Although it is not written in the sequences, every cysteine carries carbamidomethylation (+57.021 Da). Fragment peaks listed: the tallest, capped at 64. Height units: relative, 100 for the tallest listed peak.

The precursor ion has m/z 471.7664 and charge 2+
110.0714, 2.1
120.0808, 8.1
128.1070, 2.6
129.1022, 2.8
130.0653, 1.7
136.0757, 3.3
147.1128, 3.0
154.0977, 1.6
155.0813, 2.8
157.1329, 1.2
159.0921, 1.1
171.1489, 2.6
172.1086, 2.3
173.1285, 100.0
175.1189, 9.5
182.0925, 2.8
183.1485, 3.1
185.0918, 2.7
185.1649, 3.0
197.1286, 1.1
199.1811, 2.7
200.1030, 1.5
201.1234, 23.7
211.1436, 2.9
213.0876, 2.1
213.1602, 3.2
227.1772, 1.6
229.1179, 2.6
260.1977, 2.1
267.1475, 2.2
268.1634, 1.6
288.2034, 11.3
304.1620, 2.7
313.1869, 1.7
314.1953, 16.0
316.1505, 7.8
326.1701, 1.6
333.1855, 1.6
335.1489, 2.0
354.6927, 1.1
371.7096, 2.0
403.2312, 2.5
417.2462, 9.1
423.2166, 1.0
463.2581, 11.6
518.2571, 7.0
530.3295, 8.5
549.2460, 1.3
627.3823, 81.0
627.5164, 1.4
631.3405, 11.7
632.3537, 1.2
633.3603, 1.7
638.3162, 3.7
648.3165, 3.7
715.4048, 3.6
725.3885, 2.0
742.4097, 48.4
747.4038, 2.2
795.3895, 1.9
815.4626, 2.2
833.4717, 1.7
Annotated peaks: y1 = 175.12, y2 = 304.16, y3 = 417.25, y4 = 530.33, y5 = 627.38, y5++ = 314.20, y6 = 742.41, y6++ = 371.71, b2 = 201.12, b3 = 316.15, y6-NH3 = 725.39, a2 = 173.13, precursor-NH3++ = 463.26, int PL-CO = 183.15, int DP-CO = 185.09, int LL-CO = 199.18, int PL = 211.14, int DP = 213.09, int LL = 227.18, int ID = 229.12, int IDP = 326.17
Candidate: SIDPLLER (very strong, 99%)
Chemical formula: C41H71N11O14
Share of listed intensity explained: 74%
Cleavages seen: 6 of 7
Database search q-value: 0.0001

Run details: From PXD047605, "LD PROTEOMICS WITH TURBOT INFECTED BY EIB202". Species: Scophthalmus maximus. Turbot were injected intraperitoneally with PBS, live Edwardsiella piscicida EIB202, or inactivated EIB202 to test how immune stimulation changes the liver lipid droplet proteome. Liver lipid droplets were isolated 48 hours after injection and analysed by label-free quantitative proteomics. The peptides result from digestion with trypsin. MS instrument: Q Exactive HF | fragmentation: HCD.